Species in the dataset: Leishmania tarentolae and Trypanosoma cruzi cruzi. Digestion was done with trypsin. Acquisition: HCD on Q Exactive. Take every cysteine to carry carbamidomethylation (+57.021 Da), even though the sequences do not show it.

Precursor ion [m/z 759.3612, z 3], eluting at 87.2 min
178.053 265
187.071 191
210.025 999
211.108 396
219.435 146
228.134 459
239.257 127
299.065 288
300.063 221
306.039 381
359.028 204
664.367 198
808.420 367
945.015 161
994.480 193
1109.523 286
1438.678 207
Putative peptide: VQSTDAHVTEVDADGSGAFLEK, strong
Modifications: none; Elemental formula: C96H150N26O38; Backbone bonds with an ion: 6 of 21; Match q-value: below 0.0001; Source protein: TRUD domain-containing protein (LtaPh_1112700, A0A640KAZ6); Protein positions: 79-100; Species: Leishmania tarentolae; Residues the ladder does not order: V1-Q2, S3-V8, T9-V11, A13-D14, G15-S16, G17-K22
Peaks accounted for:
* 187.071 = int(DA)
* 211.108 = b_2-17
* 228.134 = b_2
* 664.367 = y_6
* 808.420 = y_8
* 994.480 = y_10
* 1109.523 = y_11
* 1438.678 = y_14